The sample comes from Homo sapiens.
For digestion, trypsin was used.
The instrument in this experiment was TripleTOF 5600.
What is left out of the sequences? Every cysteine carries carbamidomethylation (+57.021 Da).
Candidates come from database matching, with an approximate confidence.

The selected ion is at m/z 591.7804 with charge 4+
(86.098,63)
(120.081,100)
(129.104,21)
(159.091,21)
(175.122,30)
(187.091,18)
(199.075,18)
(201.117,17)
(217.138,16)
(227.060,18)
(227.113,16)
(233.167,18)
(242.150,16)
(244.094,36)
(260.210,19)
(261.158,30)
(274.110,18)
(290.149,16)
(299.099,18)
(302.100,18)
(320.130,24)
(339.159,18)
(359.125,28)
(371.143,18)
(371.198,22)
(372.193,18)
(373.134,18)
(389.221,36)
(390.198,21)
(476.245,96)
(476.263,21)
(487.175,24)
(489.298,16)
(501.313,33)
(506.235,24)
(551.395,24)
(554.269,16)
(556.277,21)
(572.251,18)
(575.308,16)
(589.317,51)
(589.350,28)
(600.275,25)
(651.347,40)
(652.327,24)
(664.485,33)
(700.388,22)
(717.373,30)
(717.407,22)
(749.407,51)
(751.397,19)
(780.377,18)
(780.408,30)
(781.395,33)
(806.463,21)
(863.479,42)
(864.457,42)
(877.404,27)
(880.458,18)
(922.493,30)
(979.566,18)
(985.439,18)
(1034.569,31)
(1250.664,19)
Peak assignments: imm L/I = 86.098 | imm F = 120.081 | y1-H2O = 129.104 | imm W = 159.091 | b2 = 244.094 | y2 = 261.158 | b3 = 359.125 | y3-NH3 = 372.193 | y3 = 389.221 | y4 = 476.245 | b4 = 487.175 | y7 = 864.457 | b8 = 985.439 | y9 = 1034.569
Best candidate: DQDQLQAWESEGLFQISQNK, highly likely
Mods: none | Matched intensity: 33% | Protein match: UDP-N-acetylhexosamine pyrophosphorylase (UAP1, Q16222) | Residues the ladder does not order: D1-Q2, L5-W8, E9-E11, G12-L13, F14-I16, N19-K20